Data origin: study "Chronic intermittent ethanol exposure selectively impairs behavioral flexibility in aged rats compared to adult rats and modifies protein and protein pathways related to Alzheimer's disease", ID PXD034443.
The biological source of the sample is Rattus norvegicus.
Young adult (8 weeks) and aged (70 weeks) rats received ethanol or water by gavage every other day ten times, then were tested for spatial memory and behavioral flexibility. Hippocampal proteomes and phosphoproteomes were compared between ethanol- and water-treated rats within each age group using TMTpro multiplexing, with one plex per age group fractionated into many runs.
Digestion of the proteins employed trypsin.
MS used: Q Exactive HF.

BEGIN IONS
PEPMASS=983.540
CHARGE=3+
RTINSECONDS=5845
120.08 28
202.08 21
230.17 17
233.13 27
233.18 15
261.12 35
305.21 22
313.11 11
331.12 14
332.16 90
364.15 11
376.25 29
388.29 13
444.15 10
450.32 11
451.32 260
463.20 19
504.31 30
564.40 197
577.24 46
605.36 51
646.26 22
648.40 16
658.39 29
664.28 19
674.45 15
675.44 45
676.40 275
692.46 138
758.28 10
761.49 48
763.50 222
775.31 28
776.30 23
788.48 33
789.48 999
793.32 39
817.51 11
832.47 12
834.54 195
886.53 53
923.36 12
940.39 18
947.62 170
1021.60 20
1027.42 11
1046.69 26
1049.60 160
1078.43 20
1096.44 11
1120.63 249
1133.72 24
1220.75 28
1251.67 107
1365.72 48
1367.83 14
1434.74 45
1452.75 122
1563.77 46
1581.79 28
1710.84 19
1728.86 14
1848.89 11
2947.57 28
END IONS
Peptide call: [+304.2071]-AQTALPYAMNSEFSSVLAAQLK[+304.2071] (secure)
Mods: a TMTpro tag on the N-terminus and a TMTpro tag on K22; Cleavages seen: 21 of 21; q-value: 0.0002; Measured neutral mass: 2947.598 Da; Order not shown by the fragments: none
What each peak is: F immonium (120.08), internal-NS (202.08), internal-PY-CO (233.13), internal-PY (261.12), cleaved tag (305.21), internal-NSE-H2O (313.11), internal-NSE (331.12), internal-PYA (332.16), internal-SEF (364.15), b1 (376.25), y1 (451.32), internal-PYAM (463.20), b2 (504.31), y2 (564.40), internal-PYAMN (577.24), b3 (605.36), a4 (648.40), b4-H2O (658.39), internal-PYAMNS (664.28), y3-H2O (674.45), y3-NH3 (675.44), b4 (676.40), y3 (692.46), a5 (761.49), y4 (763.50), b5 (789.48), y5-NH3 (817.51), y5 (834.54), b6 (886.53), y6 (947.62), a7 (1021.60), y7 (1046.69), b7 (1049.60), b8 (1120.63), y8 (1133.72), y9 (1220.75), b9 (1251.67), b10 (1365.72), y10 (1367.83), b11-H2O (1434.74), b11 (1452.75), b12-H2O (1563.77), b12 (1581.79), b13-H2O (1710.84), b13 (1728.86)